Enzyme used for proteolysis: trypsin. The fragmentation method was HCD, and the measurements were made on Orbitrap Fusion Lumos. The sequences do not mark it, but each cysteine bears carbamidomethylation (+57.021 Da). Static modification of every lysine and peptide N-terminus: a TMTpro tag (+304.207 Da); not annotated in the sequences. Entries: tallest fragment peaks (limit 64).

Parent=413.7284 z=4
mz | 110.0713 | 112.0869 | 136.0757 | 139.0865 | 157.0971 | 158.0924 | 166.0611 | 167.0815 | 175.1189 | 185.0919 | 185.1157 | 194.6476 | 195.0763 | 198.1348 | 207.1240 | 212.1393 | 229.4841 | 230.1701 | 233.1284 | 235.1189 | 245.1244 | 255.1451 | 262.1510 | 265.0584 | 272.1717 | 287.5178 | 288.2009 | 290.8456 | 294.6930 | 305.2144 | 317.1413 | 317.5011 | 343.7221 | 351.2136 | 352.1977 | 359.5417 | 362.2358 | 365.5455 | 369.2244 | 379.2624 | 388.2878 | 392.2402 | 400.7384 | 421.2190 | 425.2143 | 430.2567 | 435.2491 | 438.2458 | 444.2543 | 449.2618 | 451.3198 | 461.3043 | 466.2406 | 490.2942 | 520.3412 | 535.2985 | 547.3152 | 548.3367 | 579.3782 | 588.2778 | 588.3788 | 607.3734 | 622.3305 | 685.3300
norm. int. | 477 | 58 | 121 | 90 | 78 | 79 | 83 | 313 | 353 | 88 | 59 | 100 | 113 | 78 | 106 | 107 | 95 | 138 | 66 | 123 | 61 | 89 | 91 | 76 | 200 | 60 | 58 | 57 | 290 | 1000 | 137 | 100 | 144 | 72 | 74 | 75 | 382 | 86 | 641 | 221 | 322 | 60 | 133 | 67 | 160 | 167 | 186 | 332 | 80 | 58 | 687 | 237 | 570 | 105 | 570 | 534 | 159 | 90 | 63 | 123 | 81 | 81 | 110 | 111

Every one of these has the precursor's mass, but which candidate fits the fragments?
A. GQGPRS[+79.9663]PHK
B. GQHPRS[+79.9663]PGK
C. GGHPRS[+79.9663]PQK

Candidate A. Matched b and y ion counts: 7 for A, 3 for B and 3 for C.

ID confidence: 99%
Peak identities: 305.2144 (cleaved tag) | 451.3198 (y1) | 110.0713 (imm(H)) | 362.2358 (b1) | 294.6930 (y2^2+) | 435.2491 (b6-H3PO4^2+) | 547.3152 (b3) | 400.7384 (b5^2+) | 490.2942 (b2) | 588.3788 (y2) | 112.0869 (imm(R-NH3))